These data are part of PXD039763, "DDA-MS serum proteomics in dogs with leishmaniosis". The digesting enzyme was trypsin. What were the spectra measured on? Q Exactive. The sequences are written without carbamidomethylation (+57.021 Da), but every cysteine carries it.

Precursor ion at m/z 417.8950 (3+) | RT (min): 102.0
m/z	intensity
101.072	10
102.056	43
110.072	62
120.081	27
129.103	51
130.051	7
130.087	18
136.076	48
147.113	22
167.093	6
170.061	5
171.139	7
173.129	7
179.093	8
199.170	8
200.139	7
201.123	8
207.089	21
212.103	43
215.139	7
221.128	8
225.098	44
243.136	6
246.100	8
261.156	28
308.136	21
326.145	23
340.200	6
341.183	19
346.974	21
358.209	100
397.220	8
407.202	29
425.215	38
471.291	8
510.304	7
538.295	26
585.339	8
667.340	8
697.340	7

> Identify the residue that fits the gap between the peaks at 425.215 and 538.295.
A difference of 113.080 is observed; it matches leucine or isoleucine (L/I), residue mass 113.084.

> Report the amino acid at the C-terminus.
Lysine, symbol K.

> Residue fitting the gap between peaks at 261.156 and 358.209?
The interval measures 97.053 and matches proline (P), residue mass 97.053.

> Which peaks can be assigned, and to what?
147.113 is y1+, 261.156 is y2+, 358.209 is y3+, 471.291 is y4+, 585.339 is y5+, 225.098 is b2+, 326.145 is b3+, 425.215 is b4+, 538.295 is b5+, 667.340 is b6+, 129.103 is y1-H2O+, 130.087 is y1-NH3+, 340.200 is y3-H2O+, 341.183 is y3-NH3+, 207.089 is b2-H2O+, 308.136 is b3-H2O+, 407.202 is b4-H2O+, 397.220 is a4+, 510.304 is a5+, 173.129 is internal-TV-CO, 201.123 is internal-TV, 212.103 is internal-PN, 215.139 is internal-LE-CO, 243.136 is internal-LE, 102.056 is imm(E), 110.072 is imm(H)

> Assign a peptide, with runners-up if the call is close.
HSTVLENLPNK
Est. probability: 0.99

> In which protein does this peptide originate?
Serotransferrin (INHCA, A0A8C0TKF4), residues 280 to 290 (not unique: other genes encoding it, 1).